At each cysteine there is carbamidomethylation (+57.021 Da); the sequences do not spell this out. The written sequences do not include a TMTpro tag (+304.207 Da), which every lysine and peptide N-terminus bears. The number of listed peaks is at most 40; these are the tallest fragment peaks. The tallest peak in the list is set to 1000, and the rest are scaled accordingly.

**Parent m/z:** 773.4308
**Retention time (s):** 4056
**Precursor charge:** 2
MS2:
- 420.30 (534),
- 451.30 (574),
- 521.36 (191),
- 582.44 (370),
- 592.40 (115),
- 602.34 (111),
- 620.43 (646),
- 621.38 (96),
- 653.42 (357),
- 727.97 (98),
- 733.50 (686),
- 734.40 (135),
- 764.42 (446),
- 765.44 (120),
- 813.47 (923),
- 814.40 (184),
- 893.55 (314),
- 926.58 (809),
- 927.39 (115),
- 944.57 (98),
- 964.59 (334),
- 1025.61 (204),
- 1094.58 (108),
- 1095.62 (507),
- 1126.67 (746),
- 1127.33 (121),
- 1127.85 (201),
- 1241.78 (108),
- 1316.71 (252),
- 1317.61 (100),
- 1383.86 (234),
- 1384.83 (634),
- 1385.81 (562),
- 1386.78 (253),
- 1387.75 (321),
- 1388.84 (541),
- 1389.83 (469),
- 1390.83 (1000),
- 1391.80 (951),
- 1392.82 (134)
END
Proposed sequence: DTVICAMK
Confidence in the match: very strong, 99%
Also possible: none in contention
Modifications: only the fixed ones; Elemental formula: C54[13C]14H118N12[15N]4O19S2; Theoretical neutral mass: 1544.8552 Da; Precursor error: -5.2 ppm; Matched intensity: 57%; Bonds covered: 7 of 7; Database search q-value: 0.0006; Order taken from the database: none
Marked peaks:
mz,ion
813.47,y4
926.58,y5
1126.67,y7
733.50,b4
620.43,b3
451.30,y1
420.30,b1
1095.62,b7
764.42,prec-H2O++
582.44,y2
653.42,y3
964.59,b6
893.55,b5
1025.61,y6
521.36,b2
814.40,y4 M+1
734.40,b4 M+1
927.39,y5 M+1
592.40,a3
602.34,b3-H2O
621.38,b3 M+1

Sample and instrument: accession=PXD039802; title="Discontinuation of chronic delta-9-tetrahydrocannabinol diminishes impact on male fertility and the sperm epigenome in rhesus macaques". organism=Macaca mulatta. The sample: run type: fraction series; material: seminal fluid; mixed conditions: pre-THC, moderate THC, heavy THC and post-discontinuation samples plus pooled reference. Enzyme: trypsin. The spectra were recorded on Orbitrap Fusion. Expect fragment mass errors of up to 0.5 m/z.